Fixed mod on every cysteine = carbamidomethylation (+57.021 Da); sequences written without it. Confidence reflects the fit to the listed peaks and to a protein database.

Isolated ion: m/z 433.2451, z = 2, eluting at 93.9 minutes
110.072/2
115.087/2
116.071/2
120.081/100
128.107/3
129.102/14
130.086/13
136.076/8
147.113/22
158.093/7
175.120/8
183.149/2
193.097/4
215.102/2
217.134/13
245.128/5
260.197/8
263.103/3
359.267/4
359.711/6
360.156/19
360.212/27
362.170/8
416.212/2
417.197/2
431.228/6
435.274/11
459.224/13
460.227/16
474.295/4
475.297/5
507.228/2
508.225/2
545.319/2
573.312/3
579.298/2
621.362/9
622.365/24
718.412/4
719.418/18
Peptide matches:
1. FPFDVIK (confidence 99%)
Mods: none
Elemental formula: C44H64N8O10
Theoretical neutral mass: 864.4745 Da
Error: +1.3 ppm
Matched intensity: 61%
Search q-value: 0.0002
Order not fixed by the main ion series: none
Peak annotations:
* 120.081 = imm(F)
* 129.102 = y1-H2O
* 130.086 = y1-NH3
* 147.113 = y1
* 215.102 = internal-DV
* 217.134 = a2
* 245.128 = b2
* 260.197 = y2
* 263.103 = internal-FD
* 359.267 = y3
* 359.711 = y6²⁺
* 360.156 = internal-PFD
* 362.170 = internal-FDV
* 459.224 = internal-PFDV
* 474.295 = y4
* 507.228 = b4
* 621.362 = y5
* 718.412 = y6

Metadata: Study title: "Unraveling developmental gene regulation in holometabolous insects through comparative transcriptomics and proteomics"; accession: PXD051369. In terms of species, the sample is from Bombyx mori. Protein digestion was performed with trypsin. MS instrument: Orbitrap Exploris 480 | fragmentation: HCD.